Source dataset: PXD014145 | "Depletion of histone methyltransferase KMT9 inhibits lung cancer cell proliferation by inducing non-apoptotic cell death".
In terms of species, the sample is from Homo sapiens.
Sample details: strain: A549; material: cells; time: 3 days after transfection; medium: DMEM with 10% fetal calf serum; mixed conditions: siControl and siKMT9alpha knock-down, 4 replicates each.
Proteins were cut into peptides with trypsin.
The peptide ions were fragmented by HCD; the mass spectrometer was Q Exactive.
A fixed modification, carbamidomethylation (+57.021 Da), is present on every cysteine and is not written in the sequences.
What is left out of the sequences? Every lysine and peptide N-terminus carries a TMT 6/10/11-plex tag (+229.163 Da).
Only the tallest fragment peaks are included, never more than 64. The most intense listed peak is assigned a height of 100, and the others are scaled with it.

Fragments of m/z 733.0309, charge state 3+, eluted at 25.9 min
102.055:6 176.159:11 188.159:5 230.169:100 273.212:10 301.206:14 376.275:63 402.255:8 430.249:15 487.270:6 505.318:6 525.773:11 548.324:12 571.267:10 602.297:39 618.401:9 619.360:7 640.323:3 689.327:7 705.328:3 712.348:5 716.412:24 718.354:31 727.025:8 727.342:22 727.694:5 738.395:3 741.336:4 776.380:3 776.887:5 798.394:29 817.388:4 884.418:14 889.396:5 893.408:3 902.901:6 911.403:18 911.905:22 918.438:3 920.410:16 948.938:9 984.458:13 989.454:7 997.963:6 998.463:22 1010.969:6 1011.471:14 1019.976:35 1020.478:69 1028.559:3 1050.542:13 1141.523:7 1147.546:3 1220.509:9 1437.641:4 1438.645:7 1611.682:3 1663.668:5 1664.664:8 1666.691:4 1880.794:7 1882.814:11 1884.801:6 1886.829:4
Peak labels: none made
Proposed sequence: unknown